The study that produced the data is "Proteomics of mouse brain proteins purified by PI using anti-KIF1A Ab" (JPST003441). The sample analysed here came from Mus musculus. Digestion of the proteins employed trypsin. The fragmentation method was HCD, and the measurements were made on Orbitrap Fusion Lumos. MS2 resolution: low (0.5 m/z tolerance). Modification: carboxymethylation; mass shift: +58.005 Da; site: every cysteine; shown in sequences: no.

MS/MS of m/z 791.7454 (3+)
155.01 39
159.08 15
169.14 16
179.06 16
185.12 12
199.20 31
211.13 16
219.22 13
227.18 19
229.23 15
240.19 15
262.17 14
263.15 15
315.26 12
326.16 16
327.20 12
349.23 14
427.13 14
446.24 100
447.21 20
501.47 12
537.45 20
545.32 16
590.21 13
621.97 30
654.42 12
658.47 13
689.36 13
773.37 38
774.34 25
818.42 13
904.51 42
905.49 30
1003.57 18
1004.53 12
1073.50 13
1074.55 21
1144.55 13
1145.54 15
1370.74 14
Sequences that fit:
* LLPLDTYVESPAAVMDLVPSDK (secure, 99%)
Molecular formula: C107H173N23O35S
Intensity explained: 57%
Backbone bonds with an ion: 13 of 21
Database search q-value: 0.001
Protein: Fucose mutarotase (Fuom, Q8R2K1)
Position in protein: 65-86
Protein's organism: Mus musculus
Observed mass: 2372.214 Da
Order taken from the database: P3-L4, D5-S10, D21-K22
Explained peaks: y2 262.17 | y3 349.23 | y4 446.24 | y5 545.32 | y6 658.47 | y7 773.37 | y8 904.51 | y9 1003.57 | y10 1074.55 | y11 1145.54 | y12^2 621.97 | b2 227.18 | b4^2 219.22 | b13 1370.74 | a2 199.20 | y4+i 447.21 | y8+i 905.49 | y9+i 1004.53